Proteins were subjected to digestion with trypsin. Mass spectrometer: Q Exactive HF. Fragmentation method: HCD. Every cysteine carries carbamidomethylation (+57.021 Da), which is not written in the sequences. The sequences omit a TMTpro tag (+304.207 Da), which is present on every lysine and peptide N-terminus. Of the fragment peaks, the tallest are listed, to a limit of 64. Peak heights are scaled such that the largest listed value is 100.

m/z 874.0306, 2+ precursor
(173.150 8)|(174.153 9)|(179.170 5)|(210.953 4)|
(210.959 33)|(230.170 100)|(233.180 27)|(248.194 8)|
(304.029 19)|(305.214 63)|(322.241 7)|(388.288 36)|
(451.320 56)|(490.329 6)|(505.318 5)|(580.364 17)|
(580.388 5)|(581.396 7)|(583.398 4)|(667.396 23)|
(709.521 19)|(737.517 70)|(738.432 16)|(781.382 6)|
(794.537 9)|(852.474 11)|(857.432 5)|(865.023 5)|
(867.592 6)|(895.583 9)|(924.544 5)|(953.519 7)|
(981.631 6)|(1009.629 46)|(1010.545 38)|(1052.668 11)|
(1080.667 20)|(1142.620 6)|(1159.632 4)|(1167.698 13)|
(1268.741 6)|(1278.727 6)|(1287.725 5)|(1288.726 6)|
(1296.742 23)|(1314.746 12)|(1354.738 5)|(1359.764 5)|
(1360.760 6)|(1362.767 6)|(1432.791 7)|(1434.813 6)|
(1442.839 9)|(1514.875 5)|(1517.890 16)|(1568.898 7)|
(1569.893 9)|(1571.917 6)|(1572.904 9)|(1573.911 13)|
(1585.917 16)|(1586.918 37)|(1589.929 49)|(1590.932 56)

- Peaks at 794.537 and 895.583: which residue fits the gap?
  The spacing of 101.046 matches threonine (T), whose residue mass is 101.048.

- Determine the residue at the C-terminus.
  Lysine (K).

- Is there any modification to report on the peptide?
  Nope.

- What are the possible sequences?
  - KGTNASEK, 99%

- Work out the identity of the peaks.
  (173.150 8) ?|(174.153 9) ?|(179.170 5) ?|(210.953 4) ?|
(210.959 33) ?|(230.170 100) ?|(233.180 27) ?|(248.194 8) ?|
(304.029 19) ?|(305.214 63) whole tag|(322.241 7) ?|(388.288 36) ?|
(451.320 56) y(1)|(490.329 6) ?|(505.318 5) b(4)^2|(580.364 17) y(2)|
(580.388 5) ?|(581.396 7) ?|(583.398 4) ?|(667.396 23) y(3)|
(709.521 19) a(1)|(737.517 70) b(1)|(738.432 16) y(4)|(781.382 6) ?|
(794.537 9) b(2)|(852.474 11) y(5)|(857.432 5) ?|(865.023 5) p-H2O^2|
(867.592 6) a(3)|(895.583 9) b(3)|(924.544 5) ?|(953.519 7) y(6)|
(981.631 6) a(4)|(1009.629 46) b(4)|(1010.545 38) y(7)|(1052.668 11) a(5)|
(1080.667 20) b(5)|(1142.620 6) ?|(1159.632 4) ?|(1167.698 13) b(6)|
(1268.741 6) a(7)|(1278.727 6) b(7)-H2O|(1287.725 5) ?|(1288.726 6) ?|
(1296.742 23) b(7)|(1314.746 12) ?|(1354.738 5) ?|(1359.764 5) ?|
(1360.760 6) ?|(1362.767 6) ?|(1432.791 7) ?|(1434.813 6) ?|
(1442.839 9) ?|(1514.875 5) ?|(1517.890 16) ?|(1568.898 7) ?|
(1569.893 9) ?|(1571.917 6) ?|(1572.904 9) ?|(1573.911 13) ?|
(1585.917 16) ?|(1586.918 37) ?|(1589.929 49) ?|(1590.932 56) ?

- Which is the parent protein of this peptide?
  Cysteine sulfinic acid decarboxylase (Csad, Q64611), residues 35 to 42 (not unique: other genes encoding it, 1).

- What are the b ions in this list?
  b1, b2, b3, b4, b5, b6 and b7.